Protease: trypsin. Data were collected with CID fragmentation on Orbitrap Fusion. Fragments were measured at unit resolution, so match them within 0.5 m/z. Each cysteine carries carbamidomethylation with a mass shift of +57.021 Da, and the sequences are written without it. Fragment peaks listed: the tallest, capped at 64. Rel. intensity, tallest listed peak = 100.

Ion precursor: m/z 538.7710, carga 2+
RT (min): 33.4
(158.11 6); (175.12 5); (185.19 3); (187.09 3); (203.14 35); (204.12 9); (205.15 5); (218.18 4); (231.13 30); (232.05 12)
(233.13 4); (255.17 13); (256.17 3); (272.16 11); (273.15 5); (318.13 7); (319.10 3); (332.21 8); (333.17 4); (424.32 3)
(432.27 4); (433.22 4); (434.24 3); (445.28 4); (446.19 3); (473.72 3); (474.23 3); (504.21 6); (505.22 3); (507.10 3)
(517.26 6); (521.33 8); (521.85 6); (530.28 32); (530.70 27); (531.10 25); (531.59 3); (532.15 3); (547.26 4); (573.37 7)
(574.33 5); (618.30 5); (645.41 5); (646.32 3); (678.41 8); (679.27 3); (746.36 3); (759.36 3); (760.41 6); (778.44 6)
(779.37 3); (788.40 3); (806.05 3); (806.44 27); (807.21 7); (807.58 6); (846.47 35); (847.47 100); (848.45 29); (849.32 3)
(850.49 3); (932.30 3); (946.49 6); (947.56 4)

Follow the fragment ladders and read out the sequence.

Precursor (2+) at m/z 538.7710: neutral mass 1075.527 Da.

y series, reading in from the C-terminus, initial value water plus a proton (19.018):
y2 218.18: +199.16 = possibly A + K/Q
y3 332.21: +114.03 = N
y4 445.28: +113.07 = L/I
y5 573.37: +128.09 = K/Q
y(n) 759.36: +185.99 = possibly W, or A + D, or E + G, or S + V
y(n) 846.47: +87.11 = S
From the end of the y ladder to the whole peptide (MH+): 230.06 = possibly D + D, or E + T, or M + V

Starting from a proton (1.007), the b series reads from the N-terminus:
b2 231.13: +230.12 = possibly D + D, or E + T, or M + V
b3 318.13: +87.00 = S
b4 433.22: +115.09 = D
b5 504.21: +70.99 = A

From these steps alone: [230.12 Da]SDA(K/Q)LN[199.16 Da]. L = Leu or Ile.

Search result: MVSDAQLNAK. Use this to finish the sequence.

MV weighs 230.109, for the gap of 230.12.
AK weighs 199.132, for the gap of 199.16.
The peptide's calculated mass is 1075.533 Da.

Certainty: 0.99
Fragment ions: a2 at 203.14 | y8 at 846.47 | b2 at 231.13 | prec-NH3^2 at 530.70 | y3 at 332.21 | b3 at 318.13 | y5 at 573.37 | b5 at 504.21 | y4 at 445.28 | y2 at 218.18 | b4 at 433.22 | y7 at 759.36